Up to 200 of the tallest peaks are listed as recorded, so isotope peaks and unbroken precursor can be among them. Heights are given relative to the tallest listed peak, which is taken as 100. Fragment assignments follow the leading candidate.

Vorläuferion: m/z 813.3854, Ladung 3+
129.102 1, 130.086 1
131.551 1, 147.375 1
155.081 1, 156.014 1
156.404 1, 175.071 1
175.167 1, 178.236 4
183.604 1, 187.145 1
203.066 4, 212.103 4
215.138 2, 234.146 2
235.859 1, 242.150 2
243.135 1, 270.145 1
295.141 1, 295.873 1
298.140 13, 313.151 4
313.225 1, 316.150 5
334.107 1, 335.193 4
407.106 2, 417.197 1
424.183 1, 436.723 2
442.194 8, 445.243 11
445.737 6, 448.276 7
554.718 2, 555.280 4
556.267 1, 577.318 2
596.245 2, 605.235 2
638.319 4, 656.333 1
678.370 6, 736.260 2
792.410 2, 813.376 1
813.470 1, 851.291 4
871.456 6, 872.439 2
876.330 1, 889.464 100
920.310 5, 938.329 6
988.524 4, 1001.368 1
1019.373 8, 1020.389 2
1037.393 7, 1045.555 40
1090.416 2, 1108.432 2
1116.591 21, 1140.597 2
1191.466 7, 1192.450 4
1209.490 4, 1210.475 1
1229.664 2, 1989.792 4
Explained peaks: 234.146 = y2, 335.193 = y3, 448.276 = y4, 577.318 = y5, 678.370 = y6, 792.410 = y7, 889.464 = y8, 445.243 = y8²⁺, 988.524 = y9, 1045.555 = y10, 1116.591 = y11, 1229.664 = y12, 203.066 = b2, 316.150 = b3, 736.260 = b6, 851.291 = b7, 938.329 = b8, 1037.393 = b9, 1108.432 = b10, 1209.490 = b11, 129.102 = y1-H2O, 130.086 = y1-NH3, 871.456 = y8-H2O, 872.439 = y8-NH3, 436.723 = y8-NH3²⁺, 298.140 = b3-H2O, 920.310 = b8-H2O, 1019.373 = b9-H2O, 1090.416 = b10-H2O, 1191.466 = b11-H2O, 175.071 = a2, 187.145 = int TL-CO, 212.103 = int PN, 215.138 = int TL, 242.150 = int LAG, 243.135 = int LE, 295.141 = int PNT-H2O, 313.151 = int PNT, 334.107 = int MDS, 407.106 = int C[+57.0215]MD, 442.194 = int PNTE, 555.280 = int PNTEL
What it could be:
- DSLEC[+57.0215]MDSVATLAGVPNTELTSK (confident)
Formula: C100H168N26O40S2
Calculated mass: 2437.1353 Da
Intensity explained: 86%
Protein: Probable elongation factor 1-delta isoform X1 (LOC113496314, A0A7E5VSF0)
Protein positions: 54-76

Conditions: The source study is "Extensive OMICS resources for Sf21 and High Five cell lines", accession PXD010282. The study's record names Spodoptera frugiperda and Trichoplusia ni. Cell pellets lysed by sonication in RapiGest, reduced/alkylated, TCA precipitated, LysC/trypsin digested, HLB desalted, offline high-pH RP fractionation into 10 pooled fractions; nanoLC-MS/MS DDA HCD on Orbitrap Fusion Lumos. Sample conditions: strain: High Five; material: cells; extract: tryptic peptides, high pH reversed-phase prefractionated; method: MaxQuant Andromeda peak list, HCD FTMS. Cleaved with trypsin. Multiply charged fragments may be listed at their singly charged m/z, since the data were charge-deconvoluted.